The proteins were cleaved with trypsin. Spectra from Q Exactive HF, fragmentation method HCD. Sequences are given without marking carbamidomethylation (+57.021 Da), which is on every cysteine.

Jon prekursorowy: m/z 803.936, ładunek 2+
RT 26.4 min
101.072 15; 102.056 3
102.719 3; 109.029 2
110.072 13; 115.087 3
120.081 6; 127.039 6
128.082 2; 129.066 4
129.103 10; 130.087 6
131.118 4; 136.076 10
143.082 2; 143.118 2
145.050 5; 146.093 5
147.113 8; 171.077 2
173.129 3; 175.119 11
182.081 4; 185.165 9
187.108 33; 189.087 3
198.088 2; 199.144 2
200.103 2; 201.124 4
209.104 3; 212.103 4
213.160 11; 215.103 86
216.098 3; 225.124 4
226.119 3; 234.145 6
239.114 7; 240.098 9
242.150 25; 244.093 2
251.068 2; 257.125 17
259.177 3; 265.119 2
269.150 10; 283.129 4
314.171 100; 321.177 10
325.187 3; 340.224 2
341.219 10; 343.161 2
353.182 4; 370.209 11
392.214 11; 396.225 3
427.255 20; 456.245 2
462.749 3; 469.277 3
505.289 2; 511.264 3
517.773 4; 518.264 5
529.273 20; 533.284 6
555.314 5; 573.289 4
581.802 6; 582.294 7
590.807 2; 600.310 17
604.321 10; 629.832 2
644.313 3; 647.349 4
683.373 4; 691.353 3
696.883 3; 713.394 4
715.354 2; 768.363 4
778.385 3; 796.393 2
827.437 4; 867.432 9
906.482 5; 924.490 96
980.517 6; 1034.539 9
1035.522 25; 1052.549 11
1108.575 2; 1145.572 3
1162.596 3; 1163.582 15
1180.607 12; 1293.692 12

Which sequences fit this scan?
* DVVLQQPNIAHASSK, probability 99%

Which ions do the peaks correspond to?
314.171 is b3 | 924.490 is y9 | 215.103 is b2 | 187.108 is a2 | 242.150 is int LQ | 1035.522 is y10-NH3 | 529.273 is y5 | 427.255 is b4 | 600.310 is y6 | 257.125 is int QQ | 101.072 is imm(Q) | 1163.582 is y11-NH3 | 110.072 is imm(H) | 1293.692 is y12 | 1180.607 is y11 | 370.209 is int LQQ | 392.214 is y4 | 213.160 is int VL | 1052.549 is y10 | 129.103 is y1-H2O | 321.177 is y3 | 604.321 is int PNIAHA | 341.219 is int VLQ | 185.165 is int VL-CO | 1034.539 is y10-H2O | 147.113 is y1 | 582.294 is y6-H2O | 533.284 is int PNIAH | 581.802 is y11-H2O^2 | 234.145 is y2 | 130.087 is y1-NH3 | 555.314 is b5 | 906.482 is y9-H2O | 518.264 is y10-NH3^2 | 827.437 is y8 | 647.349 is y12^2 | 713.394 is y7 | 683.373 is b6 | 517.773 is y10-H2O^2 | 212.103 is int PN | 1162.596 is y11-H2O | 325.187 is int PNI | 462.749 is y9^2 | 226.119 is int QP | 469.277 is int VLQQ | 696.883 is y13^2 | 209.104 is int AH | 511.264 is y5-H2O | 396.225 is int PNIA | 590.807 is y11^2 | 199.144 is int VV

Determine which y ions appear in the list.
y1, y2, y3, y4, y5, y6, y7, y8, y9, y10, y11, y12 and y13.

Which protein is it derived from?
Prolamin (A0A455QSV6, Triticum aestivum), residues 78 to 92 (not unique: other genes encoding it, 1).

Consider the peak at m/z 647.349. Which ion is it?
The ion y12^2 gives the peak at m/z 647.349; it corresponds to the last 12 residues (LQQPNIAHASSK), charge 2+.

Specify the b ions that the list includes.
b2, b3, b4, b5 and b6.